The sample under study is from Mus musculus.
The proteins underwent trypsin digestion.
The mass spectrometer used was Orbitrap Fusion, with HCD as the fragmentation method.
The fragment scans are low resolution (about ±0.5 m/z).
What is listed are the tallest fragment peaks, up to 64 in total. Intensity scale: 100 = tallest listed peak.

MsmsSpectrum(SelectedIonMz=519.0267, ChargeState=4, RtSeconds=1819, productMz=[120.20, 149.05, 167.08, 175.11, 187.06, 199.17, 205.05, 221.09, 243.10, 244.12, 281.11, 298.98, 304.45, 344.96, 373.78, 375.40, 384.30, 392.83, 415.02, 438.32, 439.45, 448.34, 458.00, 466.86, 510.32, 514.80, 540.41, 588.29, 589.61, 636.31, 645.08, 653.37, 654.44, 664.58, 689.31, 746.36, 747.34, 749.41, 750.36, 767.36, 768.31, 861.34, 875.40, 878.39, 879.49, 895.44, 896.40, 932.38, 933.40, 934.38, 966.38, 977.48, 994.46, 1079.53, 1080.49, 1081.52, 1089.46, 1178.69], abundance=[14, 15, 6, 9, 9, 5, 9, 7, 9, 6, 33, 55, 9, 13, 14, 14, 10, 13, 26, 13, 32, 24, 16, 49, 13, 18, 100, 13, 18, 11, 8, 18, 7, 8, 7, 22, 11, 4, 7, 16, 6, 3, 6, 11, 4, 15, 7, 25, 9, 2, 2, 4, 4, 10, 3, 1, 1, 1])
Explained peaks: 175.11 [y1], 588.29 [y5], 689.31 [y6], 746.36 [y7], 373.78 [y7^2], 875.40 [y8], 438.32 [y8^2], 932.38 [y9], 466.86 [y9^2], 1079.53 [y10], 540.41 [y10^2], 1178.69 [y11], 589.61 [y11^2], 653.37 [b6], 895.44 [b8], 448.34 [b8^2], 994.46 [b9], 664.58 [b12^2], 636.31 [b6-NH3], 749.41 [b7-H2O], 750.36 [b7-NH3], 878.39 [b8-NH3], 977.48 [b9-NH3], 384.30 [b7^2 or y3-H2O], 767.36 [b7 or y14^2], 514.80 [parent-H2O^4], 654.44 [b6 iso1], 747.34 [y7 iso1], 879.49 [b8-NH3 iso1], 896.40 [b8 iso1], 933.40 [y9 iso1], 1080.49 [y10 iso1]
Suggested sequence: QGRPTINQVFGEGTDAVKR
Probability: 0.99
Alternatives: none close
Modifications: none | Matched intensity: 59% | Cleavages seen: 9 of 18 | Source protein: Rho guanine nucleotide exchange factor TIAM1 (Tiam1, Q60610)